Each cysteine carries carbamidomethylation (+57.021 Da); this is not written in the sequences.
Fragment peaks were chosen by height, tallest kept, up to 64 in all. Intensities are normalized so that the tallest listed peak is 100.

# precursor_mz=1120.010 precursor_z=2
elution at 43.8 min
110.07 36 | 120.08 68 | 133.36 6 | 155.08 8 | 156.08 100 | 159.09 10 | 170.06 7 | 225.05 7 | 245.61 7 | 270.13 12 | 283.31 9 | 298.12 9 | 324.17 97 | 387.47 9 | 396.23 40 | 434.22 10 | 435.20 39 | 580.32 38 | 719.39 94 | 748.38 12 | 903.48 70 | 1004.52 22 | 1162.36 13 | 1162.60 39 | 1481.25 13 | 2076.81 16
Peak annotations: 156.08 y1, 324.17 y3, 719.39 y7, 903.48 y9, 1004.52 y10, 1162.60 y12, 434.22 y4-H2O, 435.20 y4-NH3, 155.08 internal-PG, 396.23 internal-PGLQ, 580.32 internal-PSPGLQ, 110.07 imm(H), 120.08 imm(F), 159.09 imm(W)
Candidates, best first:
1) AGFEWNEDGAGTTPSPGLQPAH: fairly high
Modified residues: none; Formula: C98H139N27O34; Monoisotopic mass: 2237.9978 Da; Matched intensity: 85%; Cleavages seen: 6 of 21; Source protein: Pigment epithelium-derived factor (SERPINF1, P36955); Protein positions: 360-381; Observed mass: 2238.005 Da

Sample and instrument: Organism: Homo sapiens. Fragmented using HCD.